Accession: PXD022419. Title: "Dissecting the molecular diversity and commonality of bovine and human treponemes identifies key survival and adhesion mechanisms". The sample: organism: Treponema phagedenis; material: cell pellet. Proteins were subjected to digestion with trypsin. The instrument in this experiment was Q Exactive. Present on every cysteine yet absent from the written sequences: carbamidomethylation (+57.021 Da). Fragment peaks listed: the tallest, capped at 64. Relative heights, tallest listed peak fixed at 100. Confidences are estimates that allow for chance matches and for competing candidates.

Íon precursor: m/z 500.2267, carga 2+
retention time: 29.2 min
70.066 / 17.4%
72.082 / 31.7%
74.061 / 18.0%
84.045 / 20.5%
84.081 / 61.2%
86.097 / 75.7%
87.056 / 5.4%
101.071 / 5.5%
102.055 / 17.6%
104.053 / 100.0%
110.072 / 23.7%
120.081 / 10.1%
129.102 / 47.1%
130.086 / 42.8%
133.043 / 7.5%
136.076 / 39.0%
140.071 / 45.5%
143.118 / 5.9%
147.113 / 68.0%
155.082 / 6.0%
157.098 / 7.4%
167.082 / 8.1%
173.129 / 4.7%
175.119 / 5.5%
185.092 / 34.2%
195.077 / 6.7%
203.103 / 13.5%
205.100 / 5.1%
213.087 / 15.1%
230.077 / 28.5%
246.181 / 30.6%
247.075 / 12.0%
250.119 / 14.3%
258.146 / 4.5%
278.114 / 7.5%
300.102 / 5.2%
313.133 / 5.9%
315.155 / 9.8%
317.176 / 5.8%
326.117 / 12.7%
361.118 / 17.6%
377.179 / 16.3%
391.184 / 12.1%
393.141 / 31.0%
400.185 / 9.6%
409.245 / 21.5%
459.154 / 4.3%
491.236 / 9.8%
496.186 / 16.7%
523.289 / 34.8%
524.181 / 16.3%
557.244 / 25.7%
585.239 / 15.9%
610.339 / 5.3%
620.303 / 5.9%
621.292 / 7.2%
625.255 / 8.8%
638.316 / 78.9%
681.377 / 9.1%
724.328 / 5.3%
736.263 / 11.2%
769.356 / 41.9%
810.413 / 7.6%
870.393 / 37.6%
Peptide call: ETMDNYVK
Reliability: high
Modifications: none
Chemical formula: C42H66N10O16S
Calculated monoisotopic mass: 998.4379 Da
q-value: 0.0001
Measured neutral mass: 998.439 Da
Ions assigned: 72.082 -> imm V; 74.061 -> imm T; 84.045 -> imm E-H2O; 84.081 -> imm K-NH3; 87.056 -> imm N; 102.055 -> a1; 104.053 -> imm M; 129.102 -> y1-H2O; 130.086 -> y1-NH3; 136.076 -> imm Y; 147.113 -> y1; 203.103 -> a2; 213.087 -> b2-H2O; 230.077 -> internal DN; 246.181 -> y2; 247.075 -> internal MD; 250.119 -> internal NY-CO; 278.114 -> internal NY; 361.118 -> internal MDN; 393.141 -> internal DNY; 409.245 -> y3; 459.154 -> b4-H2O; 523.289 -> y4; 524.181 -> internal MDNY; 620.303 -> y5-H2O; 621.292 -> y5-NH3; 638.316 -> y5; 736.263 -> b6-H2O; 769.356 -> y6